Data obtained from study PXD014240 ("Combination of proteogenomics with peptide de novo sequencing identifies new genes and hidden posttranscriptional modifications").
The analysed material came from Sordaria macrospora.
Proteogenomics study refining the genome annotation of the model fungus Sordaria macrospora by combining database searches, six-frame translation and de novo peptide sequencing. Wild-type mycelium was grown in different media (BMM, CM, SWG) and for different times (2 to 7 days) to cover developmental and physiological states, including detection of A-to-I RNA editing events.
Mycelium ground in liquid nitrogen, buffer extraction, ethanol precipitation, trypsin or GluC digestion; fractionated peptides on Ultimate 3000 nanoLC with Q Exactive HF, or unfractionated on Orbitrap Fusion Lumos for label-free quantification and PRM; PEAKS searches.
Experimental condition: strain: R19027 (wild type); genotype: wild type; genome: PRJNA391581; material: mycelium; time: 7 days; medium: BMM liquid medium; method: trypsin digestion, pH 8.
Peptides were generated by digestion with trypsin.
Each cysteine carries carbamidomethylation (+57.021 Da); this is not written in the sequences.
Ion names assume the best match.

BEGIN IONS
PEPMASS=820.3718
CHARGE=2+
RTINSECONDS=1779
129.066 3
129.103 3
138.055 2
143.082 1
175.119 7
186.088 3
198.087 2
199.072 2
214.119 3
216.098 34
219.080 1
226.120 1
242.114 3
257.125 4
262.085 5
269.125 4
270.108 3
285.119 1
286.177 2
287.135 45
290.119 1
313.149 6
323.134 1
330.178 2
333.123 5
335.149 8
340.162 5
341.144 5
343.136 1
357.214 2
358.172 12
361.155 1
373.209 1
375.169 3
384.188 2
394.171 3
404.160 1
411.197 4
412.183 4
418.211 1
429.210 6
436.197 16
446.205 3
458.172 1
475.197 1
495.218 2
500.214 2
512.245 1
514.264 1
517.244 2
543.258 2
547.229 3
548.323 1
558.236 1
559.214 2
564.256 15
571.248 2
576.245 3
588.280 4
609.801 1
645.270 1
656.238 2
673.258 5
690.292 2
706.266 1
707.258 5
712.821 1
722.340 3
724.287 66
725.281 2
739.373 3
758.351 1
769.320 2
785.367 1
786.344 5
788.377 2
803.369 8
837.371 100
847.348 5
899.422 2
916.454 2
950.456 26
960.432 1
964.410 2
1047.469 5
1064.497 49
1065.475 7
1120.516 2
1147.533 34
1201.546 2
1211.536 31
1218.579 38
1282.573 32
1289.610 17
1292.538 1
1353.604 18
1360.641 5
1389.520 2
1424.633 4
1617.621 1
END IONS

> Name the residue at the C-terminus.
Arginine (R).

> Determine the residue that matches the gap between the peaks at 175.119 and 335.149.
It works out to 160.030, which fits cysteine (C) with carbamidomethylation (residue mass 160.031).

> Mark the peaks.
175.12 = y1 +R | 335.15 = y2 +C | 436.20 = y3 +T | 564.26 = y4 +Q | 724.29 = y5 +C | 837.37 = y6 +I | 950.46 = y7 +I | 1064.50 = y8 +N | 1211.54 = y9 +M[Oxidation] | 1282.57 = y10 +A | 1353.60 = y11 +A | 1424.63 = y12 +A | 712.82 = y12^2 | 216.10 = b2 +TN | 287.14 = b3 +A | 358.17 = b4 +A | 429.21 = b5 +A | 576.25 = b6 +M[Oxidation] | 690.29 = b7 +N | 803.37 = b8 +I | 916.45 = b9 +I | 547.23 = y4-NH3 | 707.26 = y5-NH3 | 1047.47 = y8-NH3 | 1147.53 = y9-CH4SO | 1218.58 = y10-CH4SO | 1289.61 = y11-CH4SO | 1360.64 = y12-CH4SO | 198.09 = b2-H2O | 199.07 = b2-NH3 | 269.13 = b3-H2O | 270.11 = b3-NH3 | 340.16 = b4-H2O | 341.14 = b4-NH3 | 411.20 = b5-H2O | 412.18 = b5-NH3 | 512.25 = b6-CH4SO | 558.24 = b6-H2O | 559.21 = b6-NH3 | 673.26 = b7-NH3 | 739.37 = b8-CH4SO | 785.37 = b8-H2O | 786.34 = b8-NH3 | 899.42 = b9-NH3 | 330.18 = a4 | 788.38 = parent-CH4SO^2 | 143.08 = AA internal | 186.09 = NA internal | 214.12 = AAA internal | 219.08 = AM[Oxidation] internal | 257.13 = NAA internal | 262.09 = M[Oxidation]N internal | 290.12 = AAM[Oxidation] internal | 333.12 = AM[Oxidation]N internal | 361.16 = AAAM[Oxidation] internal | 375.17 = M[Oxidation]NI internal | 404.16 = AAM[Oxidation]N internal | 446.21 = AM[Oxidation]NI internal

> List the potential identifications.
TNAAAM[Oxidation]NIICQTCR
Confidence in the match: 99%
Competing matches: -

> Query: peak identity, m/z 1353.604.
The peak at m/z 1353.604 is assigned to y11, which represents the last 11 residues (AAMNIICQTCR), charge 1+.